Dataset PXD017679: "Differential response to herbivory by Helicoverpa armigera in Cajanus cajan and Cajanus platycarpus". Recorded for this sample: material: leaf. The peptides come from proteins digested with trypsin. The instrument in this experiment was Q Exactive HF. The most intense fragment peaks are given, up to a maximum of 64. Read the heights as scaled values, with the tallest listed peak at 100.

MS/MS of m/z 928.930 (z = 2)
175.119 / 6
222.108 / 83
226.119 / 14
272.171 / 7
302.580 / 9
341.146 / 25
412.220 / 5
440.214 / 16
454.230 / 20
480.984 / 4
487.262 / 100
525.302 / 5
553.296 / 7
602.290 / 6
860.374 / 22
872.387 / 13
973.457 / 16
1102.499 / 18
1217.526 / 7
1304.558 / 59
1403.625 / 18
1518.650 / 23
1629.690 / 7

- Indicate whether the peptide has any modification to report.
  No, nothing to report.

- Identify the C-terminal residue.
  R, arginine.

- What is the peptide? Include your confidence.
  LPQDVSDEIEEDPTGGR
Reliability: 99%

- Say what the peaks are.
  175.119: y1 | 226.119: int. PQ | 341.146: int. PQD | 440.214: int. PQDV | 454.230: b4 | 487.262: y5 | 525.302: a5 | 553.296: b5 | 602.290: y6 | 860.374: y8 | 872.387: y16²⁺ | 973.457: y9 | 1102.499: y10 | 1217.526: y11 | 1304.558: y12 | 1403.625: y13 | 1518.650: y14 | 1629.690: y15-NH3

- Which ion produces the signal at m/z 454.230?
  Ion: b4. m/z: 454.230. Corresponds to the first 4 residues (LPQD), charge 1+.

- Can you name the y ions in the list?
  y1, y5, y6, y8, y9, y10, y11, y12, y13, y14 and y16.

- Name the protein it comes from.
  Splicing factor 3B subunit 3 (KK1_008154, A0A151U7X7), residues 844 to 860.